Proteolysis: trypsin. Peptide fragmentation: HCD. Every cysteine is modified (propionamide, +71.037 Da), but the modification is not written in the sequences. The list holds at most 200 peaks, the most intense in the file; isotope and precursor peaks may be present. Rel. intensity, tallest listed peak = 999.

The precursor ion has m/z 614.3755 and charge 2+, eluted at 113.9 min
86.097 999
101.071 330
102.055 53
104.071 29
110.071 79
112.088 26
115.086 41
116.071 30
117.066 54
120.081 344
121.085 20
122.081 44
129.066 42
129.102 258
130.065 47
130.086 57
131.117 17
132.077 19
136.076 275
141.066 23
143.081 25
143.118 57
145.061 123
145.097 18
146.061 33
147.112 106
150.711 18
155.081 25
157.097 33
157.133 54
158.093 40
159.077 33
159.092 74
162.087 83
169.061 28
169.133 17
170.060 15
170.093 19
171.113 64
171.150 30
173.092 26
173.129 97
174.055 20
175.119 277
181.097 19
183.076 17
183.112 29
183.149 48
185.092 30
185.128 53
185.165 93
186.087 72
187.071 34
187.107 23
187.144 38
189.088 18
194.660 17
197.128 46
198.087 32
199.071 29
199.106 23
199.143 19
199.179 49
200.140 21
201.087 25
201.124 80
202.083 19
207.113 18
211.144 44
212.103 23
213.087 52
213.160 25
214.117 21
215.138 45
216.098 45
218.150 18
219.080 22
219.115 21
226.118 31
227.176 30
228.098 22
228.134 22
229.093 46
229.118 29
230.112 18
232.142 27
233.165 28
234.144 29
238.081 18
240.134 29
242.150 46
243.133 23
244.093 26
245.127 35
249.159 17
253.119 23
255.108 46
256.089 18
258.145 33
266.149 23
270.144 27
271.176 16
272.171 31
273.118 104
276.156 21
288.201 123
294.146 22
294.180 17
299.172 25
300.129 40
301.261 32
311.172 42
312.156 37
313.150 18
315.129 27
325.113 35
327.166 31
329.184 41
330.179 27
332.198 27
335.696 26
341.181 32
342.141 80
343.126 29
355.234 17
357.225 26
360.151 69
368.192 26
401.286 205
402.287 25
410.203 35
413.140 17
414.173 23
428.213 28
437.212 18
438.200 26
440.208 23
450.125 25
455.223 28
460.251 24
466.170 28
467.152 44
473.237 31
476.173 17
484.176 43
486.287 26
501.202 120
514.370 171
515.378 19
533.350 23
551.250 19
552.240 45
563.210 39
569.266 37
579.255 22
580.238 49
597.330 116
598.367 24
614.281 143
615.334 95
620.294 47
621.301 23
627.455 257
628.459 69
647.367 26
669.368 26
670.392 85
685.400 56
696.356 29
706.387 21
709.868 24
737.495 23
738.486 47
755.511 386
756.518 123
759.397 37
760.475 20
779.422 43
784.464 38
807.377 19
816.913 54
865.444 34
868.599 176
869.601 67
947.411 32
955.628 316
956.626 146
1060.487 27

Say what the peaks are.
175.119 -> y1, 288.201 -> y2, 401.286 -> y3, 514.370 -> y4, 627.455 -> y5, 755.511 -> y6, 868.599 -> y7, 955.628 -> y8, 145.061 -> b2, 273.118 -> b3, 360.151 -> b4, 473.237 -> b5, 158.093 -> y1-NH3, 271.176 -> y2-NH3, 738.486 -> y6-NH3, 255.108 -> b3-H2O, 256.089 -> b3-NH3, 342.141 -> b4-H2O, 343.126 -> b4-NH3, 455.223 -> b5-H2O, 117.066 -> a2, 245.127 -> a3, 173.129 -> int(SL-CO), 183.112 -> int(SL-H2O), 186.087 -> int(GQ), 198.087 -> int(QS-H2O), 199.179 -> int(LL-CO), 201.124 -> int(SL), 216.098 -> int(QS), 227.176 -> int(LL), 242.150 -> int(LQ), 311.172 -> int(QSL-H2O), 329.184 -> int(QSL), 355.234 -> int(LQL), 86.097 -> imm. L/I, 101.071 -> imm. Q, 112.088 -> imm. R-NH3, 402.287 -> y3 13C, 515.378 -> y4 13C, 628.459 -> y5 13C, 756.518 -> y6 13C, 869.601 -> y7 13C, 956.626 -> y8 13C

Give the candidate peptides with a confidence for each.
SGQSLQLLLLR (prob. 99%)

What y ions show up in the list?
y1, y2, y3, y4, y5, y6, y7 and y8.